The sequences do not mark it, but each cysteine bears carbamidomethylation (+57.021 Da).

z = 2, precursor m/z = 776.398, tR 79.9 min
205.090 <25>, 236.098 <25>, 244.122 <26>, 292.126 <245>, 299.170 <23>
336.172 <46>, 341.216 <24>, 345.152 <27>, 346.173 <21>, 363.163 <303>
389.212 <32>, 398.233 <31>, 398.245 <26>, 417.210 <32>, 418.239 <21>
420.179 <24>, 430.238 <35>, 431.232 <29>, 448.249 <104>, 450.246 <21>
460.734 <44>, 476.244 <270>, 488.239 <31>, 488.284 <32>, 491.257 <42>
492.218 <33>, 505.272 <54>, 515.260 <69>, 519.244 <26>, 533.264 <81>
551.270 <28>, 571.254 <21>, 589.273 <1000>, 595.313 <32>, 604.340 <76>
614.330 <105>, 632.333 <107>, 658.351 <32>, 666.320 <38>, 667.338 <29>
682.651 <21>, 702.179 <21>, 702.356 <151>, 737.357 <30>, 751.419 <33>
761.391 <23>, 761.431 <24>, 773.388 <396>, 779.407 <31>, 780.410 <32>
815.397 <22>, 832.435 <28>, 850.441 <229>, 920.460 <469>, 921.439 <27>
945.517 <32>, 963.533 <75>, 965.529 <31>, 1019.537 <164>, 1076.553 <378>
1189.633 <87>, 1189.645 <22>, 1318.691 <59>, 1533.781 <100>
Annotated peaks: 589.273 [y(5)], 920.460 [y(8)], 773.388 [y(7)], 1076.553 [y(10)], 363.163 [b(4)], 476.244 [b(5)], 292.126 [b(3)], 850.441 [b(9)], 1019.537 [y(9)], 702.356 [y(6)], 632.333 [b(7)], 614.330 [b(7)-H2O], 1189.633 [b(12)], 533.264 [b(6)], 604.340 [a(7)], 963.533 [b(10)], 515.260 [b(6)-H2O], 505.272 [a(6)], 460.734 [y(8)²⁺], 492.218 [y(4)], 595.313 [y(11)²⁺], 945.517 [b(10)-H2O], 779.407 [b(8)], 832.435 [b(9)-H2O], 345.152 [b(4)-H2O], 341.216 [int. AIGV], 299.170 [int. GAIG], 761.391 [b(8)-H2O], 1189.645 [y(11)], 571.254 [y(5)-H2O]
Putative peptide: SFGAIGVFAIPEMGR
Assignment confidence: secure
Next best: none
Molecular formula: C71H110N18O19S; Theoretical neutral mass: 1550.7915 Da; Residues the ladder does not order: S1-G3, M13-R15

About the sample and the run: Peptides were produced with trypsin as the protease.